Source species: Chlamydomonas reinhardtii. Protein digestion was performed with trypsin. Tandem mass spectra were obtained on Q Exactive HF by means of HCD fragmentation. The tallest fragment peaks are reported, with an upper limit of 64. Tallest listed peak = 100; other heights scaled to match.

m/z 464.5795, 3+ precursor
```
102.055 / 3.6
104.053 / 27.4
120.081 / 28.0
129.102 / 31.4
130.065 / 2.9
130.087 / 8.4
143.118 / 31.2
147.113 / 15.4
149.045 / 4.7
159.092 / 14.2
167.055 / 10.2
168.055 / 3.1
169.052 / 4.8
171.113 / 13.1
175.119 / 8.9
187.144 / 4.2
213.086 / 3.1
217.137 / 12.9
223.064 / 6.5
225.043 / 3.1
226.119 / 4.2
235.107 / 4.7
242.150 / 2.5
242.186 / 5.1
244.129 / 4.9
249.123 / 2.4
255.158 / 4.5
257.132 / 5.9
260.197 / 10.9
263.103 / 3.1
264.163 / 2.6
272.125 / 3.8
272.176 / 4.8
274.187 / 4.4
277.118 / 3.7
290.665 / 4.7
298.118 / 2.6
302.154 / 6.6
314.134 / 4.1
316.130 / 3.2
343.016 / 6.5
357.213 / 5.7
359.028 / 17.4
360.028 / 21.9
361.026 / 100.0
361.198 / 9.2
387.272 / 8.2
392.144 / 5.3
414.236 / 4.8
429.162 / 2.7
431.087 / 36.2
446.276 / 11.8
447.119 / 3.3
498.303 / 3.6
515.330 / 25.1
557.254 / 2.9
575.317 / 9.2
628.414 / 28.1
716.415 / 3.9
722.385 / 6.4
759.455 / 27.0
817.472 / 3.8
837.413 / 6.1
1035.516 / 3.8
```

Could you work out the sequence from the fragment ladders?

With a charge of 3+, the precursor at m/z 464.5795 amounts to 1390.717 Da as a neutral molecule.

y-ion series, C-terminus onward, starting at 19.018 (water plus a proton):
y1 147.113: +128.095 = K
y2 260.197: +113.084 = L/I
y3 446.276: +186.079 = W
y4 575.317: +129.041 = E
y5 722.385: +147.068 = F
y6 837.413: +115.028 = D
y8 1035.516: +198.103 = a gap, perhaps P + T
Last y -> MH+ (whole peptide): 356.21 = an open gap

b ions, from the N-terminus, starting at a proton (1.007):
b2 242.186: +241.179 = a gap, perhaps K + L/I
b3 357.213: +115.027 = D

Reading, N- to C-terminus: <241.179>D<198.103>DFEWLK (unresolved stretches are given as masses). Read L as L or I.

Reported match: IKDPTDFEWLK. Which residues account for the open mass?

Gap 241.179 -> IK (241.179)
Gap 198.103 -> PT (198.100)
Its calculated mass is 1390.713 Da, and the precursor gives 1390.717.

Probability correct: 99%
Peak assignments: 147.11 -> y1, 260.20 -> y2, 446.28 -> y3, 575.32 -> y4, 722.39 -> y5, 837.41 -> y6, 1035.52 -> y8, 242.19 -> b2, 357.21 -> b3, 129.10 -> y1-H2O, 130.09 -> y1-NH3, 102.06 -> Imm-E, 120.08 -> Imm-F, 159.09 -> Imm-W